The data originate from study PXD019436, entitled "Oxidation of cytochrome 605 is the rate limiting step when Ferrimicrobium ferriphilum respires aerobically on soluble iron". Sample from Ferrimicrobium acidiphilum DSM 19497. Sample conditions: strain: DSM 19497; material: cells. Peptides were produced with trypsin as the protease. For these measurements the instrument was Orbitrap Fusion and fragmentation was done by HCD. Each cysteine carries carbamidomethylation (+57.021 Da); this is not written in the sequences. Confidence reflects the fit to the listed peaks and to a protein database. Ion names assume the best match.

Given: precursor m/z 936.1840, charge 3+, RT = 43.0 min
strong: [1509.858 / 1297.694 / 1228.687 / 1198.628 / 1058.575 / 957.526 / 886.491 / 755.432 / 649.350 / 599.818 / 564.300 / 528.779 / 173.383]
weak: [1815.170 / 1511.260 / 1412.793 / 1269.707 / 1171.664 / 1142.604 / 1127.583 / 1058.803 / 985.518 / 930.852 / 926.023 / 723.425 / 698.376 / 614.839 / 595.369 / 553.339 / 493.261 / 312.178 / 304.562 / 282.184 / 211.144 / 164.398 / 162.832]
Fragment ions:
* 312.178 = y2
* 595.369 = y5
* 723.425 = y6
* 886.491 = y7
* 957.526 = y8
* 1058.575 = y9
* 1171.664 = y10
* 1228.687 = y11
* 614.839 = y11^2+
* 1412.793 = y13
* 1509.858 = y14
* 755.432 = y14^2+
* 985.518 = b9
* 493.261 = b9^2+
* 528.779 = b10^2+
* 1127.583 = b11
* 564.300 = b11^2+
* 1198.628 = b12
* 599.818 = b12^2+
* 1297.694 = b13
* 649.350 = b13^2+
* 1269.707 = a13
* 211.144 = internal PL
* 282.184 = internal PLA
* 553.339 = internal PLAGLT
Proposed peptide: RPPTLSFGEAAAVPLAGLTAYQALVHR
Confidence in the match: 99%
Calculated mass: 2805.5290 Da | Explained intensity: 88% | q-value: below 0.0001 | Protein match: Zinc-type alcohol dehydrogenase-like protein (FEAC_15920, A0A0D8FTQ5) | Organism: Ferrimicrobium acidiphilum | Precursor neutral mass: 2805.530 Da | Residues whose order the peaks leave open: R1-E9, L15-A16, A23-V25, H26-R27